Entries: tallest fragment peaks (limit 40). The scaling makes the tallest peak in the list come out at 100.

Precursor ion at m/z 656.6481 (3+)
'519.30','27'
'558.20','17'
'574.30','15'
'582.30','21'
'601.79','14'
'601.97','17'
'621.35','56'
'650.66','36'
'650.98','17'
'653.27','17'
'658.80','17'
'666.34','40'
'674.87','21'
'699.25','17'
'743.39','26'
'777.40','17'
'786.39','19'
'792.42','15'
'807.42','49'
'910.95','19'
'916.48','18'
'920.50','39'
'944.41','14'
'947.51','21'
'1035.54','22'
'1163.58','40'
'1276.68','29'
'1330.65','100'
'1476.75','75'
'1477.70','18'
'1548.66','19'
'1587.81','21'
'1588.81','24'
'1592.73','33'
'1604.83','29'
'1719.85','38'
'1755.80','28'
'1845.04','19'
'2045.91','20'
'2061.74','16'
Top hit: M(+15.99)TDQEAIQDLWQW(+3.99)RK, 85%; or something unlisted, 15%
Mods: oxidation on M1 and oxidation to kynurenine on W13; Elemental formula: C85H130N24O28S; Precursor mass error: +0.9 ppm; Bonds covered: 10 of 14; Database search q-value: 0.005; Species: Homo sapiens; Observed mass: 1966.922 Da
Annotated peaks: 621.35: y4 | 807.42: y5 | 920.50: y6 | 1035.54: y7 | 1163.58: y8 | 582.30: y8++ | 1276.68: y9 | 1476.75: y11 | 1604.83: y12 | 1719.85: y13 | 910.95: y14++ | 1587.81: y12-NH3 | 650.98: precursor-NH3+++ | 1588.81: y12-NH3 isotope

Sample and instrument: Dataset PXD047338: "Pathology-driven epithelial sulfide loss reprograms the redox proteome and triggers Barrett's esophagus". Sample: Homo sapiens. Sample details: material: esophageal biopsy. Digestion: trypsin. The instrument was timsTOF Pro 2.